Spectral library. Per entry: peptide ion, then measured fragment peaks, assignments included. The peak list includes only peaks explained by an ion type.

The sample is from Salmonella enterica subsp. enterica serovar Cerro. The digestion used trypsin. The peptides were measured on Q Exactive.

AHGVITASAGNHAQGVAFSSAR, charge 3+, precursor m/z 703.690
158.09:2 [y1-NH3]; 175.12:15 [y1]; 181.11:27 [a2]; 195.09:9 [internal HG]; 197.13:2 [internal IT-H2O]; 207.11:6 [internal FS-CO]; 209.10:100 [b2]; 215.14:2 [internal IT]; 235.11:9 [internal FS]; 246.16:2 [y2]
248.11:6 [b3-H2O]; 266.12:50 [b3]; 294.15:8 [internal HGV]; 333.19:3 [y3]; 337.20:14 [a4]; 347.18:2 [b4-H2O]; 365.19:24 [b4]; 371.23:2 [internal GVIT]; 420.22:9 [y4]; 450.28:2 [a5]
478.28:11 [b5]; 550.27:2 [y5-NH3]; 558.78:2 [b12++]; 565.79:8 [y11++]; 566.29:8 [y11++ isotope]; 567.29:11 [y5]; 638.32:28 [y6]; 651.31:3 [y13++]; 680.01:5 [y21+++]; 680.35:11 [y21+++ isotope]
686.84:2 [b15++]; 730.36:8 [y15++]; 737.39:6 [b8]; 757.36:3 [y16-NH3++]; 765.87:7 [y16++]; 766.37:8 [y16++ isotope]; 794.41:38 [y8]; 807.39:3 [y17-H2O++]; 816.40:21 [y17++]; 864.43:6 [y18-NH3++]
872.94:16 [y18++]; 904.46:3 [y9-H2O]; 905.45:8 [y9-NH3]; 922.47:43 [y9]; 941.98:5 [y20-H2O++]; 950.98:15 [y20++]; 951.48:20 [y20++ isotope]; 976.48:2 [y10-NH3]; 979.50:6 [b11]; 993.51:36 [y10]
1130.57:10 [y11]; 1244.61:2 [y12]; 1301.63:10 [y13]; 1372.67:6 [b15]; 1459.71:7 [y15]; 1530.74:5 [y16]; 1531.74:5 [y16 isotope]
ID confidence: 99%